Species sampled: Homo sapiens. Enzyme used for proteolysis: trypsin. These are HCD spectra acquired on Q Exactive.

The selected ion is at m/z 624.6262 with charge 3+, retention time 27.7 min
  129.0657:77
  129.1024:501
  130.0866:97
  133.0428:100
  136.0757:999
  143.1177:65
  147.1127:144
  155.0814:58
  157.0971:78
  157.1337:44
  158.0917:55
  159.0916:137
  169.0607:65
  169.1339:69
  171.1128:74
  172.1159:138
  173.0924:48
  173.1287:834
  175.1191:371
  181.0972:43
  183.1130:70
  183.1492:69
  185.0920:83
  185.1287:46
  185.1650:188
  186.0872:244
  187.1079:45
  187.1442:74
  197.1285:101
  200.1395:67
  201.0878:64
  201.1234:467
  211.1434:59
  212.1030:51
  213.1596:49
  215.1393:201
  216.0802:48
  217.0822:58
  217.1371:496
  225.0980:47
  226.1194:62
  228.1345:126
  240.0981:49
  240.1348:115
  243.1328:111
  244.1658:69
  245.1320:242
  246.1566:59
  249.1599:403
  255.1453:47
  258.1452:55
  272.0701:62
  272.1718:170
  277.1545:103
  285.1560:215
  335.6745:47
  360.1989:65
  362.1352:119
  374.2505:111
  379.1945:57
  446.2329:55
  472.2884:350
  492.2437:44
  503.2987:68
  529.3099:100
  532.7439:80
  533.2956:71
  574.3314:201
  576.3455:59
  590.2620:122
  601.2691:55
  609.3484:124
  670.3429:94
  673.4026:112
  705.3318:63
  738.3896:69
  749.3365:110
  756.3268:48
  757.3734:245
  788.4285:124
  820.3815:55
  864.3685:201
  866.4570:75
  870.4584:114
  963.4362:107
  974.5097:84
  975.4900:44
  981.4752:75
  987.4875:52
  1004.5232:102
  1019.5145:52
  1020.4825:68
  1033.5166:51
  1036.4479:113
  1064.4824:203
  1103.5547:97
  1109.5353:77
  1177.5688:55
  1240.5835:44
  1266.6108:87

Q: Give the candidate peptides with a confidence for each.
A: MLVQC(cam)MQDQEHPSIR
Match confidence: high, 99%

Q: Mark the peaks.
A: immonium C(cam) = 133.0428, y(1)-NH3 = 158.0917, y(1) = 175.1191, a(2) = 217.1371, y(4)-NH3^2 = 228.1345, b(2) = 245.1320, y(4) = 472.2884, y(5) = 609.3484, y(6) = 738.3896, y(12)-NH3^2 = 756.3268, y(7) = 866.4570, y(8) = 981.4752, y(9) = 1109.5353, y(10) = 1240.5835

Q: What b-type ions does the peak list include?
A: b2.